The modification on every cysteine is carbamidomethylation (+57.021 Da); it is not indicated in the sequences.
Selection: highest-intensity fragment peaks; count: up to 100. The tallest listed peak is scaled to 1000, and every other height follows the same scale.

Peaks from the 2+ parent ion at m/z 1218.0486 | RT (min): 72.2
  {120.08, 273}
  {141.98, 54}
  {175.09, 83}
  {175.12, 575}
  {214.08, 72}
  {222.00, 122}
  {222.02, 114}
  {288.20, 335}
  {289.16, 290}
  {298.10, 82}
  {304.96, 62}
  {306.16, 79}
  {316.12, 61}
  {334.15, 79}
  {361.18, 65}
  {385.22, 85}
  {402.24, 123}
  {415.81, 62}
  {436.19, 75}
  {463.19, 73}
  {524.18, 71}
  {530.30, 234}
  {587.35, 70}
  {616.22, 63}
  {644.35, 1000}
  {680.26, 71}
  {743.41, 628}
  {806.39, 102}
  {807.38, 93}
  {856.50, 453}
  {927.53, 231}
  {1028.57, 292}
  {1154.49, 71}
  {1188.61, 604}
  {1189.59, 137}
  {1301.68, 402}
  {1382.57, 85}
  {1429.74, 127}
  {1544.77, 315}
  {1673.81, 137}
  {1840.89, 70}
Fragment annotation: 644.35 [y5], 743.41 [y6], 1188.61 [y10], 175.12 [y1], 856.50 [y7], 1301.68 [y11], 1544.77 [y13], 1028.57 [y9], 289.16 [y2], 530.30 [y4], 927.53 [y8], 1673.81 [y14], 1429.74 [y12], 402.24 [y3], 385.22 [y3-NH3], 298.10 [b3-H2O], 616.22 [b7-H2O]
Best hit: EGESSGSQEDQLCTALVNQLNR
P(correct): 0.99
Theoretical neutral mass: 2434.1030 Da
Mass error: -8.4 ppm
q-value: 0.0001
Source protein: E3 ubiquitin-protein ligase UBR4 (Ubr4, A2AN08)
Species: Mus musculus
Order not shown by the fragments: E1-Q8

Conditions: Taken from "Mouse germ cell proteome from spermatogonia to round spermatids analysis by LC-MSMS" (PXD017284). Taxonomy: Mus musculus. Sample details: material: male germ cells; fraction: fraction 1. Digestion protease: trypsin. Setup: Q Exactive HF, HCD.